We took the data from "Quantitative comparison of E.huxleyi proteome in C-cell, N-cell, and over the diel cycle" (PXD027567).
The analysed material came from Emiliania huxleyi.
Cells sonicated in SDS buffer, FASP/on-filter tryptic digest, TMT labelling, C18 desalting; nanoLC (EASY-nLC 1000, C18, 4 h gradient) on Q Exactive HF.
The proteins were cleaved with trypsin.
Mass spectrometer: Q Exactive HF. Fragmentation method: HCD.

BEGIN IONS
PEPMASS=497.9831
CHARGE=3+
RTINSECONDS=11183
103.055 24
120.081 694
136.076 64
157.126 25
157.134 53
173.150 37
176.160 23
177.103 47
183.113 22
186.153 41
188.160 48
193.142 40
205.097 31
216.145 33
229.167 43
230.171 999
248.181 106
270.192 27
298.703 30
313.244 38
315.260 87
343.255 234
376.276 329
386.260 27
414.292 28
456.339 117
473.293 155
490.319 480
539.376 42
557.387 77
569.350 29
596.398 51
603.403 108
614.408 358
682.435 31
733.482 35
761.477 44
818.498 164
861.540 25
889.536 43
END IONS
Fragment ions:
mz,ion
376.28,y1 +K(+229.16)
490.32,y2 +N
603.40,y3 +L
343.26,b1 +(+229.16)-L
456.34,b2 +L
557.39,b3 +T
614.41,b4 +G
761.48,b5 +F
818.50,b6 +G
889.54,b7 +A
473.29,y2-NH3
539.38,b3-H2O
596.40,b4-H2O
315.26,a1
733.48,a5
861.54,a7
177.10,int(GF-CO)
205.10,int(GF)
120.08,Imm-F
230.17,cleaved tag
Best match: (+229.16)-LLTGFGALNK(+229.16)
Assignment confidence: 99%
Other possibilities: none close
Chemical formula: C64[13C]8H120N14[15N]2O17
Calculated mass: 1490.9226 Da
Backbone bonds with an ion: 9 of 9
Neutral mass: 1490.927 Da
Termini: one end was not made by the enzyme